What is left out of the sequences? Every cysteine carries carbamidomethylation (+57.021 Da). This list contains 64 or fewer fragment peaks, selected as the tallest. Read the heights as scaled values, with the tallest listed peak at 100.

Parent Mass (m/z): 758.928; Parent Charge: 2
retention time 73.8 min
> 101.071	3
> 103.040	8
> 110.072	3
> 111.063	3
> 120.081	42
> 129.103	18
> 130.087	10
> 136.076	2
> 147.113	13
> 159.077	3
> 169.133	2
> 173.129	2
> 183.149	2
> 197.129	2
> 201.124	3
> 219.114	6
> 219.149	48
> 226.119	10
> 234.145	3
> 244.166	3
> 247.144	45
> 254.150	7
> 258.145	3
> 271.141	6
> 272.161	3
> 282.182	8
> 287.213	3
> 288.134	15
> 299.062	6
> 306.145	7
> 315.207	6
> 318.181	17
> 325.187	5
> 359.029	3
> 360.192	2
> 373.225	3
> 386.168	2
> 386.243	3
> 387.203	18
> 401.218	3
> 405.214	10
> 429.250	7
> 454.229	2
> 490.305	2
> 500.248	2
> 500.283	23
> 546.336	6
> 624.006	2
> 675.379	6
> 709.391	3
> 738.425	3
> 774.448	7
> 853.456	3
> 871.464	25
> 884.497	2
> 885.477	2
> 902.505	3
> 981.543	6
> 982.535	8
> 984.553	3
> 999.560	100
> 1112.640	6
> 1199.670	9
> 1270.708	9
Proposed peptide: VFASLPQVERGVSK, almost certain
Molecular formula: C68H113N19O20
Theoretical neutral mass: 1515.8409 Da
Share of listed intensity explained: 80%
Bonds covered: 11 of 13
Species: Mus musculus
Observed mass: 1515.841 Da
Residues the ladder does not order: R10-V12
Ions assigned: immonium Q at 101.071, immonium F at 120.081, y1-18 at 129.103, y1-17 at 130.087, y1 at 147.113, AS internal at 159.077, SL-28 internal at 173.129, SL internal at 201.124, FA internal at 219.114, a2 at 219.149, PQ internal at 226.119, y2 at 234.145, b2 at 247.144, ASL-18 internal at 254.150, ASL internal at 272.161, FAS-18 internal at 288.134, FAS internal at 306.145, b3 at 318.181, PQV internal at 325.187, b4-18 at 387.203, b4 at 405.214, PQVE internal at 454.229, y9^2+ at 500.283, y5 at 546.336, y6 at 675.379, y13^2+ at 709.391, y7 at 774.448, y8-18 at 884.497, y8-17 at 885.477, y8 at 902.505, y9-18 at 981.543, y9-17 at 982.535, y9 at 999.560, y10 at 1112.640, y11 at 1199.670, y12 at 1270.708

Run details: The sample originates from Mus musculus. Sample conditions: fraction: SAX fraction pH 11. Digestion of the proteins employed trypsin. The fragmentation method was HCD.